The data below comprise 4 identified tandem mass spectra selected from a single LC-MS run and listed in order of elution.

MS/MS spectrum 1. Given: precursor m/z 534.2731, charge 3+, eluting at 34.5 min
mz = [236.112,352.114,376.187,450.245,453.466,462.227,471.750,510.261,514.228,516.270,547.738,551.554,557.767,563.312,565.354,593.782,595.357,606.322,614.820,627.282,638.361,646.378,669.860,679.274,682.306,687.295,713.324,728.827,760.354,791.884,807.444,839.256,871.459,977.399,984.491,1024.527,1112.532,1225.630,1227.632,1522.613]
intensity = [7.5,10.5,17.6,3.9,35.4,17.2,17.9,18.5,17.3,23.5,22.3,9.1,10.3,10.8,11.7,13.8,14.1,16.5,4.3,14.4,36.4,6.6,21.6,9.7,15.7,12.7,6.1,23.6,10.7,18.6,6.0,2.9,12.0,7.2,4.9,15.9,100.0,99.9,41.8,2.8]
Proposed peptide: DFILQNDKLYGM(ox)K
How sure: 90%
Fragment matches:
376.187,b3
514.228,y4
669.860,y11 2+
984.491,y8
1112.532,y9
1225.630,y10

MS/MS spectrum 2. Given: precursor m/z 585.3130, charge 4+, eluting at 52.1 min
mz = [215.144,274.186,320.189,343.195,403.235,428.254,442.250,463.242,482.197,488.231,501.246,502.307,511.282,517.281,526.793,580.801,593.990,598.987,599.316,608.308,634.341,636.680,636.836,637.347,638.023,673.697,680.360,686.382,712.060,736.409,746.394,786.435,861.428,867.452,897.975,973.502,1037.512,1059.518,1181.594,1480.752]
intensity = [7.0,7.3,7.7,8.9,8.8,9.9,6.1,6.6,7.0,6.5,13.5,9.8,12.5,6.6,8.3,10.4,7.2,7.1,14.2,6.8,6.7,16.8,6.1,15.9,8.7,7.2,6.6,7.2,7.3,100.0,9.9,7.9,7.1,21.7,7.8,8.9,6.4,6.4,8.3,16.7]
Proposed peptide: TSLEIWKDALTNVMPHVEVR
How sure: 99%
Fragment matches:
274.186,y2
403.235,y3
428.254,KDAL internal
501.246,WKDA internal
502.307,y4
580.801,prec-H2O 4+
598.987,y15 3+
599.316,y15 3+ 13C
636.680,y16 3+
736.409,y6
746.394,y19 3+
867.452,y7
897.975,y15 2+
973.502,b8
1181.594,y10
1480.752,y13

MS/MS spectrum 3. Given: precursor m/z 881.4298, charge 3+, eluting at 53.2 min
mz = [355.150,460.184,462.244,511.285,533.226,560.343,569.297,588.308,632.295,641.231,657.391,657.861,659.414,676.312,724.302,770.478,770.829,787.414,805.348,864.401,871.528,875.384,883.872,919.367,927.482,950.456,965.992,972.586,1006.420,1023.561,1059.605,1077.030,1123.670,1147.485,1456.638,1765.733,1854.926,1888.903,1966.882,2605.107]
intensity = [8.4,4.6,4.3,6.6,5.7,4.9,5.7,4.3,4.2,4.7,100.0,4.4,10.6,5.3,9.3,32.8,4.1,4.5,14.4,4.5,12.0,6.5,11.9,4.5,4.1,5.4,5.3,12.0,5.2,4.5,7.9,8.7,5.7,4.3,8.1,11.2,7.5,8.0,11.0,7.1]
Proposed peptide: DLFNWENNNFSTTSTTLPSVNIK
How sure: 90%
Fragment matches:
511.285,PSVNI internal
560.343,y5
657.391,y6
676.312,b5
770.478,y7
805.348,b6
871.528,y8
972.586,y9
1059.605,y10
1077.030,y19 2+
1147.485,b9

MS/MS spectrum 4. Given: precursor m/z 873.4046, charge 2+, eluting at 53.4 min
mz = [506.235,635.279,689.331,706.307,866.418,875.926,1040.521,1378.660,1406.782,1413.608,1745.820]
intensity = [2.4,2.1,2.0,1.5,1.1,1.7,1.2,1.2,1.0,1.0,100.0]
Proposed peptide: (pyro)-QGSLHEAFNMAMLWK
How sure: 90%
Fragment matches:
506.235,b5
635.279,b6
689.331,y11 2+
706.307,b7
1040.521,y8
1413.608,b13
1745.820,prec

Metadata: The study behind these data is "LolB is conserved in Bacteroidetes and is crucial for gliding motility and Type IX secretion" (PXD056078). This sample is of Flavobacterium johnsoniae origin. Outer membrane fractions of Flavobacterium johnsoniae wild type and lolA1 or lolB1 deletion strains grown in rich CYE medium were compared by label-free proteomics. The aim was to see which outer membrane proteins and lipoproteins, especially gliding and Type IX secretion components, depend on LolA1 and LolB1. Proteins were subjected to digestion with trypsin. The mass spectrometer was timsTOF Pro.